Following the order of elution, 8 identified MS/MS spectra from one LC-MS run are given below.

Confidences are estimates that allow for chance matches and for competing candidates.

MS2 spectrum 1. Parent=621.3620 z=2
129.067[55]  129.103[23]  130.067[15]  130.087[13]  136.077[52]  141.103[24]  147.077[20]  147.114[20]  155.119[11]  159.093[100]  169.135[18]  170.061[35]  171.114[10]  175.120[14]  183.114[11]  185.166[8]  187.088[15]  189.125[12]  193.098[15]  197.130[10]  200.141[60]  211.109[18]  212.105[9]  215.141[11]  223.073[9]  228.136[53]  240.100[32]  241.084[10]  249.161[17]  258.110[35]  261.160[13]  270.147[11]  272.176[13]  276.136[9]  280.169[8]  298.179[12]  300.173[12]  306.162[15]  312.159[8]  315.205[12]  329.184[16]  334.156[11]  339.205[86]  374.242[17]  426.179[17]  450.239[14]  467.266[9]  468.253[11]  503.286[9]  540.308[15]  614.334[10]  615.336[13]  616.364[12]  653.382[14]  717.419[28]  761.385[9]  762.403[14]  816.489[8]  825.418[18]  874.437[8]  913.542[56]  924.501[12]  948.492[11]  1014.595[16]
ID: NLTPVTLELGGK (confident, 99%)
Molecular formula: C55H96N14O18 | Backbone bonds with an ion: 9 of 11 | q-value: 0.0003 | Organism: Bombyx mori | Neutral mass: 1240.709 Da
Annotated peaks:
129.067[55][?]  129.103[23][y1-H2O]  130.067[15][?]  130.087[13][y1-NH3]  136.077[52][?]  141.103[24][?]  147.077[20][?]  147.114[20][y1]  155.119[11][?]  159.093[100][?]  169.135[18][?]  170.061[35][?]  171.114[10][?]  175.120[14][?]  183.114[11][?]  185.166[8][?]  187.088[15][?]  189.125[12][?]  193.098[15][?]  197.130[10][?]  200.141[60][a2]  211.109[18][b2-NH3]  212.105[9][?]  215.141[11][?]  223.073[9][?]  228.136[53][b2]  240.100[32][?]  241.084[10][?]  249.161[17][?]  258.110[35][?]  261.160[13][y3]  270.147[11][?]  272.176[13][?]  276.136[9][?]  280.169[8][internal TPV-H2O]  298.179[12][internal TPV]  300.173[12][y6-NH3²⁺]  306.162[15][?]  312.159[8][b3-NH3]  315.205[12][?]  329.184[16][b3]  334.156[11][?]  339.205[86][?]  374.242[17][y4]  426.179[17][?]  450.239[14][?]  467.266[9][?]  468.253[11][?]  503.286[9][y5]  540.308[15][internal PVTLE]  614.334[10][?]  615.336[13][?]  616.364[12][y6]  653.382[14][?]  717.419[28][y7]  761.385[9][?]  762.403[14][?]  816.489[8][y8]  825.418[18][?]  874.437[8][?]  913.542[56][y9]  924.501[12][?]  948.492[11][?]  1014.595[16][y10]

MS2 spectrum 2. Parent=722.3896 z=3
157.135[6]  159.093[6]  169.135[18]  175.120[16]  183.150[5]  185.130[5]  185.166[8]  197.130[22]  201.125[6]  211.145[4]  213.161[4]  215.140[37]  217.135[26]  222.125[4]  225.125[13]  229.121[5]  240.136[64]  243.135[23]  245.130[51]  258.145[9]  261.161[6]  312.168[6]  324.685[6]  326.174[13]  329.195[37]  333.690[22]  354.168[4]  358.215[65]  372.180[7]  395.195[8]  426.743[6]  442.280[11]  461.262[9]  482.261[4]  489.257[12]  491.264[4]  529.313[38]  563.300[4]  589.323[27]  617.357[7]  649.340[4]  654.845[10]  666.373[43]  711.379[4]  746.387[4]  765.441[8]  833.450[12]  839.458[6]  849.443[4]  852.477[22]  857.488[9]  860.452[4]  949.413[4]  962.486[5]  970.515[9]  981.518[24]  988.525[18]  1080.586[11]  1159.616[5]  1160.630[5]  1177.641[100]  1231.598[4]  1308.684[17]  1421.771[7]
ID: ELEKPFLMPVESVHSIPGR (confident, 99%)
Molecular formula: C98H157N25O28S | Backbone bonds with an ion: 15 of 18 | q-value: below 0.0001 | Organism: Bombyx mori | Neutral mass: 2164.147 Da
Annotated peaks:
157.135[6][?]  159.093[6][?]  169.135[18][internal PV-CO]  175.120[16][y1]  183.150[5][internal IP-CO]  185.130[5][?]  185.166[8][?]  197.130[22][internal PV]  201.125[6][internal SI]  211.145[4][internal IP]  213.161[4][?]  215.140[37][a2]  217.135[26][internal PF-CO]  222.125[4][?]  225.125[13][b2-H2O]  229.121[5][internal VE]  240.136[64][internal EK-H2O]  243.135[23][b2]  245.130[51][internal PF]  258.145[9][internal EK]  261.161[6][internal FL]  312.168[6][y3-NH3]  324.685[6][y6-H2O²⁺]  326.174[13][internal PVE]  329.195[37][y3]  333.690[22][y6²⁺]  354.168[4][b3-H2O]  358.215[65][internal PFL]  372.180[7][b3]  395.195[8][?]  426.743[6][y8²⁺]  442.280[11][y4]  461.262[9][?]  482.261[4][b4-H2O]  489.257[12][internal PFLM]  491.264[4][y9²⁺]  529.313[38][y5]  563.300[4][?]  589.323[27][y11²⁺]  617.357[7][?]  649.340[4][y6-NH3]  654.845[10][y12²⁺]  666.373[43][y6]  711.379[4][?]  746.387[4][?]  765.441[8][y7]  833.450[12][y15²⁺]  839.458[6][?]  849.443[4][?]  852.477[22][y8]  857.488[9][b7]  860.452[4][?]  949.413[4][?]  962.486[5][?]  970.515[9][b8-H2O]  981.518[24][y9]  988.525[18][b8]  1080.586[11][y10]  1159.616[5][?]  1160.630[5][?]  1177.641[100][y11]  1231.598[4][?]  1308.684[17][y12]  1421.771[7][y13]

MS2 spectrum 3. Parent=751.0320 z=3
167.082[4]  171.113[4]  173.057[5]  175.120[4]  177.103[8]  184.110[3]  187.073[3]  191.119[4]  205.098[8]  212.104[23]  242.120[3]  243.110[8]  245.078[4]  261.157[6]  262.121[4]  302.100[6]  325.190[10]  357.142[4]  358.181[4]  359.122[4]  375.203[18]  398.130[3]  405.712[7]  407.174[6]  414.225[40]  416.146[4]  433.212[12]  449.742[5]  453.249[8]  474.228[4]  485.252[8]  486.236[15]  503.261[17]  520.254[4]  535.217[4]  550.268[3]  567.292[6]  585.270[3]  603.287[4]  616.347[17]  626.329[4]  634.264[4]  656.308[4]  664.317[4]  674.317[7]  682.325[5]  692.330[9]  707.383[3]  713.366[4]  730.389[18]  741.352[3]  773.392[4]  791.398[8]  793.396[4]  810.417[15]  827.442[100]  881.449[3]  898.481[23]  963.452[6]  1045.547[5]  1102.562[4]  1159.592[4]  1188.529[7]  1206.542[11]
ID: FGLDSTAVGDEGGFAPNIQNNK (confident, 99%)
Molecular formula: C97H147N27O35 | Backbone bonds with an ion: 15 of 21 | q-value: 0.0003 | Neutral mass: 2250.074 Da
Annotated peaks:
167.082[4][?]  171.113[4][internal GL]  173.057[5][internal GD]  175.120[4][?]  177.103[8][a2]  184.110[3][internal PN-CO]  187.073[3][internal EG]  191.119[4][?]  205.098[8][b2]  212.104[23][internal PN]  242.120[3][?]  243.110[8][internal QN]  245.078[4][internal DE]  261.157[6][y2]  262.121[4][internal GGF]  302.100[6][internal GDE]  325.190[10][internal PNI]  357.142[4][?]  358.181[4][?]  359.122[4][internal GDEG]  375.203[18][y3]  398.130[3][?]  405.712[7][y7-NH3²⁺]  407.174[6][?]  414.225[40][y7²⁺]  416.146[4][?]  433.212[12][b4]  449.742[5][y8²⁺]  453.249[8][internal PNIQ]  474.228[4][?]  485.252[8][y4-H2O]  486.236[15][y4-NH3]  503.261[17][y4]  520.254[4][?]  535.217[4][?]  550.268[3][?]  567.292[6][internal PNIQN]  585.270[3][?]  603.287[4][b6-H2O]  616.347[17][y5]  626.329[4][?]  634.264[4][?]  656.308[4][?]  664.317[4][?]  674.317[7][b7-H2O]  682.325[5][?]  692.330[9][b7]  707.383[3][?]  713.366[4][y6-NH3]  730.389[18][y6]  741.352[3][?]  773.392[4][b8-H2O]  791.398[8][b8]  793.396[4][?]  810.417[15][y7-NH3]  827.442[100][y7]  881.449[3][y8-NH3]  898.481[23][y8]  963.452[6][b10]  1045.547[5][y9]  1102.562[4][y10]  1159.592[4][y11]  1188.529[7][b13-H2O]  1206.542[11][b13]

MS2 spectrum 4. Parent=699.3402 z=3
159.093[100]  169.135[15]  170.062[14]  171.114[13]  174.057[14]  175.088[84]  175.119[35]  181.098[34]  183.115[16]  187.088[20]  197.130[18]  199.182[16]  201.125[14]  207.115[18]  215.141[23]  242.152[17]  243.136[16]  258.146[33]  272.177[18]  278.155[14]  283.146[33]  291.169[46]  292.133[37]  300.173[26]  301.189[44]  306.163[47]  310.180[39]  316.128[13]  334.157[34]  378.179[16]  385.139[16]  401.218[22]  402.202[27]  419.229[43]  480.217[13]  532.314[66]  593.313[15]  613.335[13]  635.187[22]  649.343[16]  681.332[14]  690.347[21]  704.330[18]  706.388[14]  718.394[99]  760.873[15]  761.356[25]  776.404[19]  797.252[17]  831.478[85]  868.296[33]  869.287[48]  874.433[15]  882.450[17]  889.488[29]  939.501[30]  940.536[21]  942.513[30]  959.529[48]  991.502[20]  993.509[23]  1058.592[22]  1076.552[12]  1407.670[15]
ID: FWEIISDEHGVDTTGVYK (probable, 90%)
Molecular formula: C96H138N22O31 | Backbone bonds with an ion: 6 of 17 | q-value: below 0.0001 | Organism: Bombyx mori | Neutral mass: 2094.999 Da
Annotated peaks:
159.093[100][imm W]  169.135[15][?]  170.062[14][?]  171.114[13][?]  174.057[14][?]  175.088[84][?]  175.119[35][?]  181.098[34][?]  183.115[16][?]  187.088[20][?]  197.130[18][?]  199.182[16][?]  201.125[14][?]  207.115[18][?]  215.141[23][?]  242.152[17][?]  243.136[16][?]  258.146[33][?]  272.177[18][?]  278.155[14][?]  283.146[33][?]  291.169[46][?]  292.133[37][?]  300.173[26][?]  301.189[44][?]  306.163[47][a2]  310.180[39][y2]  316.128[13][?]  334.157[34][b2]  378.179[16][?]  385.139[16][?]  401.218[22][?]  402.202[27][?]  419.229[43][?]  480.217[13][?]  532.314[66][?]  593.313[15][?]  613.335[13][?]  635.187[22][?]  649.343[16][?]  681.332[14][?]  690.347[21][?]  704.330[18][y13²⁺]  706.388[14][?]  718.394[99][?]  760.873[15][y14²⁺]  761.356[25][?]  776.404[19][b6]  797.252[17][?]  831.478[85][?]  868.296[33][?]  869.287[48][?]  874.433[15][?]  882.450[17][?]  889.488[29][?]  939.501[30][?]  940.536[21][?]  942.513[30][?]  959.529[48][?]  991.502[20][?]  993.509[23][?]  1058.592[22][?]  1076.552[12][y10]  1407.670[15][?]

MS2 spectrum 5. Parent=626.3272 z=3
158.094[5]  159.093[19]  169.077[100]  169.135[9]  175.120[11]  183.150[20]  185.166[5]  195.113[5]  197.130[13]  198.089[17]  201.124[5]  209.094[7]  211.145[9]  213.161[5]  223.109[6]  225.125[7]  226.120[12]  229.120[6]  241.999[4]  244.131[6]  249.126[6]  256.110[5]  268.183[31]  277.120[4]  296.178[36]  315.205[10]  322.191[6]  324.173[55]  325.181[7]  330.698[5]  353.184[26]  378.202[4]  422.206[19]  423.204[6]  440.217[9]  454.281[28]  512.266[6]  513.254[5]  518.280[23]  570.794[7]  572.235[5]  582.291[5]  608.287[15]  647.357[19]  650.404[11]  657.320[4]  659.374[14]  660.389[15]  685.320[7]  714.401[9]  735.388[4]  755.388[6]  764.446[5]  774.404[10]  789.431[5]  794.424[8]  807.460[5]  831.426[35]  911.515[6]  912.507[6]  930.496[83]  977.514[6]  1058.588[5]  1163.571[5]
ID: DKFGGLHFFNPVPVM[Oxidation]R (probable, 90%)
Molecular formula: C88H129N23O21S | Backbone bonds with an ion: 5 of 15 | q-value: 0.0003 | Neutral mass: 1875.960 Da
Annotated peaks:
158.094[5][y1-NH3]  159.093[19][?]  169.077[100][?]  169.135[9][?]  175.120[11][y1]  183.150[20][?]  185.166[5][?]  195.113[5][?]  197.130[13][?]  198.089[17][?]  201.124[5][?]  209.094[7][?]  211.145[9][?]  213.161[5][?]  223.109[6][?]  225.125[7][?]  226.120[12][b2-H2O]  229.120[6][?]  241.999[4][?]  244.131[6][b2]  249.126[6][?]  256.110[5][?]  268.183[31][?]  277.120[4][?]  296.178[36][?]  315.205[10][?]  322.191[6][?]  324.173[55][?]  325.181[7][?]  330.698[5][?]  353.184[26][?]  378.202[4][b7²⁺]  422.206[19][?]  423.204[6][?]  440.217[9][?]  454.281[28][y4-CH4SO]  512.266[6][?]  513.254[5][?]  518.280[23][y4]  570.794[7][?]  572.235[5][?]  582.291[5][b10²⁺]  608.287[15][?]  647.357[19][?]  650.404[11][y6-CH4SO]  657.320[4][?]  659.374[14][?]  660.389[15][?]  685.320[7][?]  714.401[9][y6]  735.388[4][?]  755.388[6][b7]  764.446[5][y7-CH4SO]  774.404[10][?]  789.431[5][?]  794.424[8][?]  807.460[5][?]  831.426[35][?]  911.515[6][y8-CH4SO]  912.507[6][?]  930.496[83][?]  977.514[6][?]  1058.588[5][y9-CH4SO]  1163.571[5][b10]

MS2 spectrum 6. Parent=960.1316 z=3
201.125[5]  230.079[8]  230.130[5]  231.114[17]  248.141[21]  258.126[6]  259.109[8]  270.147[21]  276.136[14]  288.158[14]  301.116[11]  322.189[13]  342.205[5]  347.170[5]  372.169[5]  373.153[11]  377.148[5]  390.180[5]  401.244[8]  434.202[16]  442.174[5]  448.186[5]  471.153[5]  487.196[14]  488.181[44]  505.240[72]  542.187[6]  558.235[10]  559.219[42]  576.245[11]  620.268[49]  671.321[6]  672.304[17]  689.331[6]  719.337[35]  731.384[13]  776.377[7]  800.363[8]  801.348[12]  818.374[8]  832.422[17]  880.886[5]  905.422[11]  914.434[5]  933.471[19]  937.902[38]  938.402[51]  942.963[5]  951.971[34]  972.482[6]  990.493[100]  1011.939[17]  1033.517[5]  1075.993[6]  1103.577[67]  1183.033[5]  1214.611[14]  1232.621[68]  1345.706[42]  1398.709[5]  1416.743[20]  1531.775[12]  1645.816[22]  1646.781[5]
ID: SSILLDVKPWDDETDMKEMENQVR (probable, 90%)
Molecular formula: C122H196N32O44S2 | Backbone bonds with an ion: 8 of 23 | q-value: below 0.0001 | Organism: Bombyx mori | Neutral mass: 2877.373 Da
Annotated peaks:
201.125[5][?]  230.079[8][?]  230.130[5][?]  231.114[17][?]  248.141[21][?]  258.126[6][?]  259.109[8][?]  270.147[21][b3-H2O]  276.136[14][?]  288.158[14][b3]  301.116[11][?]  322.189[13][?]  342.205[5][?]  347.170[5][?]  372.169[5][?]  373.153[11][?]  377.148[5][?]  390.180[5][?]  401.244[8][b4]  434.202[16][?]  442.174[5][?]  448.186[5][?]  471.153[5][?]  487.196[14][?]  488.181[44][?]  505.240[72][?]  542.187[6][?]  558.235[10][?]  559.219[42][?]  576.245[11][?]  620.268[49][?]  671.321[6][?]  672.304[17][?]  689.331[6][?]  719.337[35][?]  731.384[13][?]  776.377[7][y6]  800.363[8][?]  801.348[12][?]  818.374[8][?]  832.422[17][?]  880.886[5][?]  905.422[11][y7]  914.434[5][b16-H2O²⁺]  933.471[19][?]  937.902[38][?]  938.402[51][?]  942.963[5][?]  951.971[34][?]  972.482[6][?]  990.493[100][?]  1011.939[17][y16²⁺]  1033.517[5][y8]  1075.993[6][y17²⁺]  1103.577[67][?]  1183.033[5][y19²⁺]  1214.611[14][?]  1232.621[68][?]  1345.706[42][?]  1398.709[5][?]  1416.743[20][?]  1531.775[12][?]  1645.816[22][?]  1646.781[5][?]

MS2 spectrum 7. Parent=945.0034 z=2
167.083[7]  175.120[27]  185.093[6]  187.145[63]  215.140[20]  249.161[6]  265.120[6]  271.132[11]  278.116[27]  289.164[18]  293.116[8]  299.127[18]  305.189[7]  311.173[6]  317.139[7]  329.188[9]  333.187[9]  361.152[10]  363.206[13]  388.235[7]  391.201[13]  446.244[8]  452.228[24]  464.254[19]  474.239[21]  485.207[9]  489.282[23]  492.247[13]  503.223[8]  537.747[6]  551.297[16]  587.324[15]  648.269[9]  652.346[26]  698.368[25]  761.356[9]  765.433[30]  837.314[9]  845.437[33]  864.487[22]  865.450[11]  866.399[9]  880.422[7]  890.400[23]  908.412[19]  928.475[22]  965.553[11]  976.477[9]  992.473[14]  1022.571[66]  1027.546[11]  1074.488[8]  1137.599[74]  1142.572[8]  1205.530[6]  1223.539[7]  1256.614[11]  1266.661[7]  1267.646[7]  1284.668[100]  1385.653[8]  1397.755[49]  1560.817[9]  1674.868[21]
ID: TLGGYLFDGTVLYTVNR (confident, 99%)
Molecular formula: C87H133N21O26 | Backbone bonds with an ion: 13 of 16 | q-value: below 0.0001 | Organism: Bombyx mori | Neutral mass: 1887.992 Da
Annotated peaks:
167.083[7][?]  175.120[27][y1]  185.093[6][?]  187.145[63][a2]  215.140[20][b2]  249.161[6][?]  265.120[6][internal YT]  271.132[11][?]  278.116[27][internal GGY]  289.164[18][y2]  293.116[8][?]  299.127[18][?]  305.189[7][?]  311.173[6][b4-H2O]  317.139[7][?]  329.188[9][b4]  333.187[9][?]  361.152[10][?]  363.206[13][?]  388.235[7][y3]  391.201[13][internal LGGY]  446.244[8][?]  452.228[24][?]  464.254[19][a5]  474.239[21][b5-H2O]  485.207[9][?]  489.282[23][y4]  492.247[13][b5]  503.223[8][?]  537.747[6][?]  551.297[16][?]  587.324[15][b6-H2O]  648.269[9][?]  652.346[26][y5]  698.368[25][?]  761.356[9][?]  765.433[30][y6]  837.314[9][?]  845.437[33][?]  864.487[22][?]  865.450[11][?]  866.399[9][?]  880.422[7][?]  890.400[23][?]  908.412[19][?]  928.475[22][?]  965.553[11][y8]  976.477[9][?]  992.473[14][?]  1022.571[66][y9]  1027.546[11][?]  1074.488[8][?]  1137.599[74][y10]  1142.572[8][?]  1205.530[6][?]  1223.539[7][?]  1256.614[11][?]  1266.661[7][y11-H2O]  1267.646[7][y11-NH3]  1284.668[100][y11]  1385.653[8][?]  1397.755[49][y12]  1560.817[9][y13]  1674.868[21][y15]

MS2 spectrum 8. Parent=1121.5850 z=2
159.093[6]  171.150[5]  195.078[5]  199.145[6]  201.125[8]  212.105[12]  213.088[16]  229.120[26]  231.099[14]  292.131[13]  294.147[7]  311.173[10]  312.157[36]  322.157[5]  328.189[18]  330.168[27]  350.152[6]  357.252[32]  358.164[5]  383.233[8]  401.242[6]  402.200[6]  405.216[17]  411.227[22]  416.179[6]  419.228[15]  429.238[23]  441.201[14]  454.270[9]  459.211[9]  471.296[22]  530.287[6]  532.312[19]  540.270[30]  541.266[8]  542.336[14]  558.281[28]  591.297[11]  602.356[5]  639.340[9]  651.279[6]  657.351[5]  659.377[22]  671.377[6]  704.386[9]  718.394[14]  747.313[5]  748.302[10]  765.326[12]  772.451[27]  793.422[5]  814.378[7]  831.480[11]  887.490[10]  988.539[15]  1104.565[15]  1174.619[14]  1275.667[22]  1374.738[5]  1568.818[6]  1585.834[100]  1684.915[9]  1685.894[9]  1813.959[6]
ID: ETVVEVPNVTWTDIGGLEGVK (confident, 99%)
Molecular formula: C100H160N24O34 | Backbone bonds with an ion: 12 of 20 | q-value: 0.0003 | Organism: Bombyx mori | Neutral mass: 2241.155 Da
Annotated peaks:
159.093[6][imm W]  171.150[5][internal VV-CO]  195.078[5][?]  199.145[6][internal VV]  201.125[8][internal TV]  212.105[12][internal PN]  213.088[16][b2-H2O]  229.120[26][internal VE]  231.099[14][b2]  292.131[13][?]  294.147[7][?]  311.173[10][internal VPN]  312.157[36][b3-H2O]  322.157[5][?]  328.189[18][internal VVE]  330.168[27][b3]  350.152[6][?]  357.252[32][?]  358.164[5][?]  383.233[8][?]  401.242[6][a4]  402.200[6][?]  405.216[17][?]  411.227[22][b4-H2O]  416.179[6][?]  419.228[15][?]  429.238[23][b4]  441.201[14][?]  454.270[9][?]  459.211[9][?]  471.296[22][?]  530.287[6][a5]  532.312[19][?]  540.270[30][b5-H2O]  541.266[8][?]  542.336[14][?]  558.281[28][b5]  591.297[11][?]  602.356[5][y6]  639.340[9][b6-H2O]  651.279[6][?]  657.351[5][b6]  659.377[22][y7]  671.377[6][?]  704.386[9][?]  718.394[14][?]  747.313[5][?]  748.302[10][?]  765.326[12][?]  772.451[27][?]  793.422[5][y15²⁺]  814.378[7][?]  831.480[11][?]  887.490[10][y9]  988.539[15][y10]  1104.565[15][?]  1174.619[14][y11]  1275.667[22][y12]  1374.738[5][y13]  1568.818[6][y15-NH3]  1585.834[100][y15]  1684.915[9][y16]  1685.894[9][?]  1813.959[6][y17]

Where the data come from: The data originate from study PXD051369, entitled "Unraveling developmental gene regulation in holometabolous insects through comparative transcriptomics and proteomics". Sample origin: Bombyx mori. Experimental condition: material: whole animal; time: egg, freshly laid (white); stage: egg. For digestion, trypsin was used. Instrument = Orbitrap Exploris 480; fragmentation = HCD.